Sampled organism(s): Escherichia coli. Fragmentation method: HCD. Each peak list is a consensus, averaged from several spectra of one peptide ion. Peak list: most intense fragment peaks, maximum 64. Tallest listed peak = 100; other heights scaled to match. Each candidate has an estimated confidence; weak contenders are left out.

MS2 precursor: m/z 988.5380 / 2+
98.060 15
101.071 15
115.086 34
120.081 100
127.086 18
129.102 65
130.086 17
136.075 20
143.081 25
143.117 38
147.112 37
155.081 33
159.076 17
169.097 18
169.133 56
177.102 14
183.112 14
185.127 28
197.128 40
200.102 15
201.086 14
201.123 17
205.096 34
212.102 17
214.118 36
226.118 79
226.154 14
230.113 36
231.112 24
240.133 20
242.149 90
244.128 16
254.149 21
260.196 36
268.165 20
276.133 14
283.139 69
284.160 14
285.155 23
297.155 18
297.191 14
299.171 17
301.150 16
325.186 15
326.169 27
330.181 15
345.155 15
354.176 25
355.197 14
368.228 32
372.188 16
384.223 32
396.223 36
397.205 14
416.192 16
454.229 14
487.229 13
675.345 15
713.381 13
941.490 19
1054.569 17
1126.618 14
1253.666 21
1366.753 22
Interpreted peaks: y1 +R[Label:13C(6)15N(4)] at 185.127; y2 +G at 242.149; y7 at 713.381; y9 +EV at 941.490; y10 +I at 1054.569; y12 +QA at 1253.666; y13 +I at 1366.753; a3 at 284.160; imm Q at 101.071
Peptide candidates:
1. VDPQGIIQAIEVTAEGIGR[Label:13C(6)15N(4)] 0.90
Backbone bonds with an ion: 7 of 18
Species: Escherichia coli
Residues the ladder does not order: V1-I6, Q8-A9, E11-V12, T13-I17